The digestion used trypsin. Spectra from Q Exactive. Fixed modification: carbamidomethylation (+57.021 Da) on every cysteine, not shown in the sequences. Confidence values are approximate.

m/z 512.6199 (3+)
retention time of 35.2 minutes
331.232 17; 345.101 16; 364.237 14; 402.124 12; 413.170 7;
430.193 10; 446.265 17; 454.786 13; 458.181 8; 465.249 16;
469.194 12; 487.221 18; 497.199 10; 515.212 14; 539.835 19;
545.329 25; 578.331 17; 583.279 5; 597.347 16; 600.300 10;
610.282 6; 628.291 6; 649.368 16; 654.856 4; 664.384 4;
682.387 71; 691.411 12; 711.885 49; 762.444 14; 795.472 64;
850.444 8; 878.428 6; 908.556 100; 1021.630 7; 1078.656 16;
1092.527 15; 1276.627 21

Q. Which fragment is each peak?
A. 331.232 is y3 +LAK | 446.265 is y4 +D | 545.329 is y5 +V | 682.387 is y6 +H | 795.472 is y7 +L | 908.556 is y8 +L | 454.786 is y8^2 | 1021.630 is y9 +I | 1078.656 is y10 +G | 539.835 is y10^2 | 597.347 is y11^2 +D | 654.856 is y12^2 +D | 711.885 is y14^2 +GG | 458.181 is b5 | 515.212 is b6 +G | 628.291 is b7 +I | 664.384 is y6-H2O | 497.199 is b6-H2O | 610.282 is b7-H2O | 430.193 is a5 | 600.300 is a7 | 345.101 is int. GGDD | 364.237 is int. LLH

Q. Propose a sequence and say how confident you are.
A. LGGDDGILLHVDLAK
Assignment confidence: confident
Other possibilities: none close